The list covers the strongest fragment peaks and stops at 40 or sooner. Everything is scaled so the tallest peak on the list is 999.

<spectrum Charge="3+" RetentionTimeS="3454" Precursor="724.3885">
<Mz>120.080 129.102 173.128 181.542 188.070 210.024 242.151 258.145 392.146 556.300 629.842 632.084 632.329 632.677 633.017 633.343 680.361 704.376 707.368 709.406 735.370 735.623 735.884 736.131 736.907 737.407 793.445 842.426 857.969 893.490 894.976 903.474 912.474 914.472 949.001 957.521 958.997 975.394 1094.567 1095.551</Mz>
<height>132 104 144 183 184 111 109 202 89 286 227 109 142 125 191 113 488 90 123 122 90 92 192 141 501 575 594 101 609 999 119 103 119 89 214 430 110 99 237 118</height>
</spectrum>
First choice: SGIQAELLTFPNSSPGLRRQ
ID confidence: probable
Calculated mass: 2170.1495 Da
Mass error: -2.7 ppm
Explained intensity: 65%
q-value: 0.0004
From protein: Cadherin-1 (CDH1, P12830)
Residues: 133-152
Protein's organism: Homo sapiens
Neutral mass: 2170.144 Da
Peak annotations:
y10^2 556.30
y11^2 +F 629.84
y12^2 +T 680.36
y13^2 +L 736.91
y14^2 +L 793.45
y15^2 +E 857.97
y16^2 +A 893.49
y17^2 +Q 957.52
b3 +SGI 258.15
y6-NH3 709.41
y10-NH3 1094.57
y17-NH3^2 949.00
internal-IQ 242.15
imm F 120.08
y13^2 M+1 737.41

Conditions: The sample originates from Homo sapiens. Conditions of this sample: material: tear fluid; extract: endogenous peptides (10 kDa filtrate). These peptides were analyzed without prior protease digestion. The instrument was Orbitrap Eclipse, and the fragmentation method was HCD.